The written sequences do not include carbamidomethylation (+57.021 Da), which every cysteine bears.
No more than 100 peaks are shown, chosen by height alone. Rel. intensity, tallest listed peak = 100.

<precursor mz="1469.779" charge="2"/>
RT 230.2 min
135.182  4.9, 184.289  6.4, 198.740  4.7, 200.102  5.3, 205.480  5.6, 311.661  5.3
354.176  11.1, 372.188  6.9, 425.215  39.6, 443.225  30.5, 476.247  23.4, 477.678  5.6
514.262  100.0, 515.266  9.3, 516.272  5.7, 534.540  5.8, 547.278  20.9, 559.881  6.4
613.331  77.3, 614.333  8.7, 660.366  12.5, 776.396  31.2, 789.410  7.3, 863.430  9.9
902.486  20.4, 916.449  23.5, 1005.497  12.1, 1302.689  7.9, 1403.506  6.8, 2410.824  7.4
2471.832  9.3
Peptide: [Carbamyl]-VGATAAVYSAAILEYLTAEVLELAGNASK 90%
Modified residues: carbamylation on the N-terminus
Monoisotopic mass: 2937.5335 Da
Matched intensity: 87%
Labelled peaks: 514.262: b6, 613.331: b7, 425.215: b5-H2O, 776.396: b8, 443.225: b5, 916.449: b10-H2O, 476.247: y5, 547.278: y6, 902.486: y9, 660.366: y7, 1005.497: b11, 354.176: b4-H2O, 863.430: b9, 515.266: b6+i, 614.333: b7+i, 1302.689: y13, 789.410: y8, 372.188: b4, 516.272: b6+2i, 200.102: b2

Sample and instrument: Source species: Homo sapiens. Conditions of this sample: material: brain tumor tissue; clinical group: meningioma. Digested with trypsin. These are HCD spectra acquired on Q Exactive.